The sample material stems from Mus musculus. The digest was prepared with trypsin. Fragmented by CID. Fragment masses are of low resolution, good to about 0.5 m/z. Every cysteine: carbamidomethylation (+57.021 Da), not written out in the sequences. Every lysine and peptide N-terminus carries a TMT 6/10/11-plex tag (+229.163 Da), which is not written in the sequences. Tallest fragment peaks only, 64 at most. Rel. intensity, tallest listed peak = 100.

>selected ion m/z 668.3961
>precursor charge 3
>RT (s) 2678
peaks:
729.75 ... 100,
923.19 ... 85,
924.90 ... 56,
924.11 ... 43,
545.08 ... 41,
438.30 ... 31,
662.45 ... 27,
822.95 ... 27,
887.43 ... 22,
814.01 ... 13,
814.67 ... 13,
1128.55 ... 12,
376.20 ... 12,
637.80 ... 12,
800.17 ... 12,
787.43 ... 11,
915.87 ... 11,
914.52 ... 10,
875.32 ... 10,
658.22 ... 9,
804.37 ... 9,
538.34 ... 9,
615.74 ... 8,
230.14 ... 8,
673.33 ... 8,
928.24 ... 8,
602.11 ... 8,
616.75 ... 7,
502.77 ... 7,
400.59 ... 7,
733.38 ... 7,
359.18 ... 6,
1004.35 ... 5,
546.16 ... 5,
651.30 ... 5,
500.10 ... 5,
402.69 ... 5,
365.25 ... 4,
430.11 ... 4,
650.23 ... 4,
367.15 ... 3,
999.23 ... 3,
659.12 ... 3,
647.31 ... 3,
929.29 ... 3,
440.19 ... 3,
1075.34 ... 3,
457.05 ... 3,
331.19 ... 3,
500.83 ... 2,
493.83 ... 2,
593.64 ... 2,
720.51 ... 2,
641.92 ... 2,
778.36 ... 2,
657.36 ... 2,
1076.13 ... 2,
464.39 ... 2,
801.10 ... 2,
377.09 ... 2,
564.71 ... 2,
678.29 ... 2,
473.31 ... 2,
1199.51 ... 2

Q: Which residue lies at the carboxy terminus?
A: Lysine, symbol K.

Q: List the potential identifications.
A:
- EADLAAQAEAAKK (99%)

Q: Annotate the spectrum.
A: 331.19 = a1, 367.15 = y2++, 376.20 = y1, 377.09 = y1 iso1, 400.59 = b6++, 402.69 = y3++, 430.11 = b2, 438.30 = y4++, 500.10 = b8++, 502.77 = y5++, 538.34 = y6++, 545.08 = b3, 546.16 = b3 iso1, 637.80 = y8++, 658.22 = b4, 659.12 = b4 iso1, 662.45 = p-H2O+++, 673.33 = y9++, 729.75 = y10++, 733.38 = y2, 787.43 = y11++ or y3-NH3, 800.17 = b6, 801.10 = b6 iso1, 804.37 = y3, 814.01 = y12-H2O++ or b12++, 822.95 = y12++, 875.32 = y4, 928.24 = b7, 929.29 = b7 iso1, 999.23 = b8, 1004.35 = y5, 1075.34 = y6, 1128.55 = b9, 1199.51 = b10